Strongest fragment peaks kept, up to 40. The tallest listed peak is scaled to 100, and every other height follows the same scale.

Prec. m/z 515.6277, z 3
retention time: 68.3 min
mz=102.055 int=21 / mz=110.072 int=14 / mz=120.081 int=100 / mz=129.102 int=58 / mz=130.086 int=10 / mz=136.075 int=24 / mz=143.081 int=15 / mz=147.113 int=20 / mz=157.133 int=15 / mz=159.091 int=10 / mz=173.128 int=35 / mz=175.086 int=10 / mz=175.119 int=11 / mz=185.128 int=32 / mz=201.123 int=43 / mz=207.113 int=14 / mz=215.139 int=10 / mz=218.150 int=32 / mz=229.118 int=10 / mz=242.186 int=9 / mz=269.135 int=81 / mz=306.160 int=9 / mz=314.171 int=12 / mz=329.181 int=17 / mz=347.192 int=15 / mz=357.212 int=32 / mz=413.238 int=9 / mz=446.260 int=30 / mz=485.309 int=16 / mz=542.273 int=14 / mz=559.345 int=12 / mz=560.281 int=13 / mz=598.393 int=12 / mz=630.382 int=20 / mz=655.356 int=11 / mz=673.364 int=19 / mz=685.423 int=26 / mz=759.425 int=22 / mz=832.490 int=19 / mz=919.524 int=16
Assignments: 147.11: y1, 218.15: y2, 347.19: y3, 446.26: y4, 559.35: y5, 630.38: y6, 759.43: y7, 560.28: b4, 673.36: b5, 129.10: y1-H2O, 130.09: y1-NH3, 201.12: y2-NH3, 329.18: y3-H2O, 542.27: b4-H2O, 655.36: b5-H2O, 314.17: internal-IEA, 413.24: internal-EAIV, 102.06: E immonium, 159.09: W immonium
Interpretation: KW[+15.9949]QTLIEAIVEAK
Confidence in the match: 70%
Observed mass: 1543.861 Da

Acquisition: Sample source (organism): Drosophila melanogaster. Protease used: trypsin. Instrument and fragmentation method: Q Exactive, HCD.